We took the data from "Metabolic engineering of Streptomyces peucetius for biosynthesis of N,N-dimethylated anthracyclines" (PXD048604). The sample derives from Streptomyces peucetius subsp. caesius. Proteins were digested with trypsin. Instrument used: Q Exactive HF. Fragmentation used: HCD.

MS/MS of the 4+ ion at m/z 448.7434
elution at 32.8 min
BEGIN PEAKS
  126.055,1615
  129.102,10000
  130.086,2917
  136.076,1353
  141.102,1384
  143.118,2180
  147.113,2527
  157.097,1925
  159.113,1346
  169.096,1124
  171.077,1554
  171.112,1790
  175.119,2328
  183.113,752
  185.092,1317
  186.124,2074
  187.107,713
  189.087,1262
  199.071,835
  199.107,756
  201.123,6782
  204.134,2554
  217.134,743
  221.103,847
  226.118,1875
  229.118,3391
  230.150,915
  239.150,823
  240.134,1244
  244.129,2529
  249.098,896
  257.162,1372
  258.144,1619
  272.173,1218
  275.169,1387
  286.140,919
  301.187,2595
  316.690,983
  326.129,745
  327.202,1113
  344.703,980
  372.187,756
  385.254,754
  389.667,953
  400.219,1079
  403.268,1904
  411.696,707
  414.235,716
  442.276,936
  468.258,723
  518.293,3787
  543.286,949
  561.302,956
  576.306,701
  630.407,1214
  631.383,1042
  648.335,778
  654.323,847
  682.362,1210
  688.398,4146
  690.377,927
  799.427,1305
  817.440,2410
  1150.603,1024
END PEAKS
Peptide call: VESPTKFSVEGIDKQK
Probability: 99%
Alternatives: none found
Calculated mass: 1790.9414 Da | Mass error: +1.7 ppm | Intensity explained: 51% | Cleavages seen: 10 of 15 | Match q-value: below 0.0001 | Source protein: Large ribosomal subunit protein uL6 (rplF, A0ABY6IA43) | Taxon: Streptomyces peucetius
Assigned peaks: 129.102 is y1-H2O, 201.123 is a2, 688.398 is y6, 518.293 is y4, 229.118 is b2, 130.086 is y1-NH3, 147.113 is y1, 817.440 is y7, 403.268 is y3, 258.144 is y2-NH3, 275.169 is y2, 257.162 is y2-H2O, 799.427 is y7-H2O, 327.202 is int. PTK, 400.219 is y7-H2O++, 631.383 is y5, 1150.603 is y10, 344.703 is y6++, 561.302 is int. PTKFS, 690.377 is y12++, 286.140 is int. SPT, 372.187 is int. DKQ, 385.254 is y3-H2O, 414.235 is int. SPTK